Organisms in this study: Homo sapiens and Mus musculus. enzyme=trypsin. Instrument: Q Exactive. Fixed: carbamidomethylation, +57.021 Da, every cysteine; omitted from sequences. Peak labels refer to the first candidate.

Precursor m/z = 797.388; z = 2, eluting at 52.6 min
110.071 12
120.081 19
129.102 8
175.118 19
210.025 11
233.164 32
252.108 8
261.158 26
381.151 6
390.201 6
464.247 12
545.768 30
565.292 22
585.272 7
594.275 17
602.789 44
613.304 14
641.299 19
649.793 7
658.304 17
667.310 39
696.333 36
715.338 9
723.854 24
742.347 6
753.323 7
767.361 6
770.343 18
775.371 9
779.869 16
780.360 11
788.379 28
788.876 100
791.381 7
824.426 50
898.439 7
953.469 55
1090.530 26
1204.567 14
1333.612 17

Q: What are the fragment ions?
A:
y1 +R: 175.118
y4 +STT: 464.247
y5 +T: 565.292
y6 +M: 696.333
y7 +K: 824.426
y8 +E: 953.469
y9 +H: 1090.530
y9++: 545.768
y10 +N: 1204.567
y10++: 602.789
y11 +E: 1333.612
y11++: 667.310
y12++ +L: 723.854
b2 +FL: 261.158
b3 +E: 390.201
b5 +NH: 641.299
b6 +E: 770.343
b7 +K: 898.439
y10-NH3++: 594.275
y11-H2O++: 658.304
y12-NH3++: 715.338
b6-NH3: 753.323
a2: 233.164
a5: 613.304
a6: 742.347
precursor-H2O++: 788.379
precursor-NH3++: 788.876
int(NH): 252.108
int(ENH): 381.151
imm H: 110.071
imm F: 120.081

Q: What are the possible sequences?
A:
* FLENHEKMTSTTR - 0.99

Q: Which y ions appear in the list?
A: y1, y4, y5, y6, y7, y8, y9, y10, y11 and y12.